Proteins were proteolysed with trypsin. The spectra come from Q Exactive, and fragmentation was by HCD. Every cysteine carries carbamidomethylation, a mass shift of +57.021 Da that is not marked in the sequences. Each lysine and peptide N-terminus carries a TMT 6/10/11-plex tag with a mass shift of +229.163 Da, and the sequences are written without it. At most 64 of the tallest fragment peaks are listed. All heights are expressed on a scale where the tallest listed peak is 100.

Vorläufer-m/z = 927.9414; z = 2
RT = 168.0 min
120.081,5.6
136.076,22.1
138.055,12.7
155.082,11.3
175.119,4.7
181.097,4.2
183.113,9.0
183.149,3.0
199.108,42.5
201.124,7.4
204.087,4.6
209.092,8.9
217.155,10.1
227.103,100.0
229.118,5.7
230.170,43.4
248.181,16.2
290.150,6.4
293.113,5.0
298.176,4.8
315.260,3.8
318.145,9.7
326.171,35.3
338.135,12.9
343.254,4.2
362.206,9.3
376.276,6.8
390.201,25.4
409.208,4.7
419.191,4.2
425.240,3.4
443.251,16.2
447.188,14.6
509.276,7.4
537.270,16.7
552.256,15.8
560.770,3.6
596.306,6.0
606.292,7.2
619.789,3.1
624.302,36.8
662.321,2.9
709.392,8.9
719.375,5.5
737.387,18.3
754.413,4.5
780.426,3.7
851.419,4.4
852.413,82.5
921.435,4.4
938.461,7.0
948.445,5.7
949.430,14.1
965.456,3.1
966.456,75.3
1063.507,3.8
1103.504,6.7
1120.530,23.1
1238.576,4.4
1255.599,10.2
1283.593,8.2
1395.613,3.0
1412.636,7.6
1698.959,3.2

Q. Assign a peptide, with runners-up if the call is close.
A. CFSIDNPGYEPEVV, 99%

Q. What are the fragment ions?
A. 227.103 (int. EP); 852.413 (b5); 966.456 (b6); 230.170 (whole tag); 199.108 (int. EP-CO); 624.302 (b3); 326.171 (int. PEV); 390.201 (b1); 1120.530 (b8); 136.076 (imm Y); 737.387 (b4); 537.270 (b2); 443.251 (y4); 447.188 (int. PGYE); 949.430 (b6-NH3); 155.082 (int. PG); 1255.599 (a9); 217.155 (y2); 318.145 (int. PGY); 362.206 (a1); 183.113 (int. SI-H2O); 709.392 (a4); 209.092 (int. EP-H2O); 1283.593 (b9); 1412.636 (b10); 509.276 (a2); 201.124 (int. SI); 606.292 (b3-H2O); 938.461 (a6); 1103.504 (b8-NH3); 596.306 (a3); 229.118 (int. ID); 948.445 (b6-H2O); 120.081 (imm F); 719.375 (b4-H2O); 293.113 (int. YE); 1063.507 (b7); 425.240 (y4-H2O); 1395.613 (b10-NH3)

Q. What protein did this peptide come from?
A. WD repeat-containing protein 1 (WDR1, O75083), residues 438 to 451.